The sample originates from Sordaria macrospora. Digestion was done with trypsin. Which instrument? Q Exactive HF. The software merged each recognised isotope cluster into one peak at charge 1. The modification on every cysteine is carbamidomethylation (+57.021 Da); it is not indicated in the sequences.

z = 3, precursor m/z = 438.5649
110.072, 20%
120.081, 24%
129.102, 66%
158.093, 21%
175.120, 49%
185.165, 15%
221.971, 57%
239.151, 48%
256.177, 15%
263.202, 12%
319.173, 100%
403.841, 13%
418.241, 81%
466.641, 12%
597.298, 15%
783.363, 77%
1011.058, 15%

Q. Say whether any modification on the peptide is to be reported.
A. Modifications to report: none.

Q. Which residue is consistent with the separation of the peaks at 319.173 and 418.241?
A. It works out to 99.068, which fits valine (V) (residue mass 99.068).

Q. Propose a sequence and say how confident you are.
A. VRPEDADLVSGR (high, 99%)

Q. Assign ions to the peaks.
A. {"b2-17^2": 120.08, "y1-17": 158.09, "y1": 175.12, "b2-17": 239.15, "b2": 256.18, "y3": 319.17, "y4": 418.24, "b5": 597.30, "b7": 783.36}

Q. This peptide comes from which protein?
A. Amino acid permease/ SLC12A domain-containing protein (SMACR_09323, A0A8S8ZNY9), residues 467 to 478.

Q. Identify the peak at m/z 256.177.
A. Peak at m/z 256.177, assigned b2: the first 2 residues (VR), charge 1+.